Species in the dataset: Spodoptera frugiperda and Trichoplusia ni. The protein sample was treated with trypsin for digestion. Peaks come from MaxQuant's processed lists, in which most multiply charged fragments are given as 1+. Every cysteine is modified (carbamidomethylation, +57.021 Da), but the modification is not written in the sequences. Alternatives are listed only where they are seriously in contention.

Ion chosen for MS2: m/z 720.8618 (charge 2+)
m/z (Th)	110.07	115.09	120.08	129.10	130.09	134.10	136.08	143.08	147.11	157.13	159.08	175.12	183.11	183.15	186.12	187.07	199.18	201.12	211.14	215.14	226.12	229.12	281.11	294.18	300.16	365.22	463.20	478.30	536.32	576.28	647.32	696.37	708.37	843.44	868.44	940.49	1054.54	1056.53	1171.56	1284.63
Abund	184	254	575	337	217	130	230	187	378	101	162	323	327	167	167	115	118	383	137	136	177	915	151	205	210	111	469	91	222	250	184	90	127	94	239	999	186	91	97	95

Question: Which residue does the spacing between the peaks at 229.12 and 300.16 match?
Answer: A gap of 71.04 fits alanine (A), residue mass 71.04.

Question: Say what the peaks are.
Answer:
147.11 → y1
294.18 → y2
365.22 → y3
478.30 → y4
696.37 → y5
843.44 → y6
940.49 → y7
1054.54 → y8
229.12 → b2
300.16 → b3
129.10 → y1-H2O
130.09 → y1-NH3
201.12 → a2
159.08 → int. AS
187.07 → int. DA
463.20 → int. PFW[+31.9898]
576.28 → int. PFW[+31.9898]L
647.32 → int. PFW[+31.9898]LA
120.08 → F immonium

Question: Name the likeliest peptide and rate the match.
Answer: {"LDASNPFW[+31.9898]LAFK": "90%"}

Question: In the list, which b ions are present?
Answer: b2 and b3.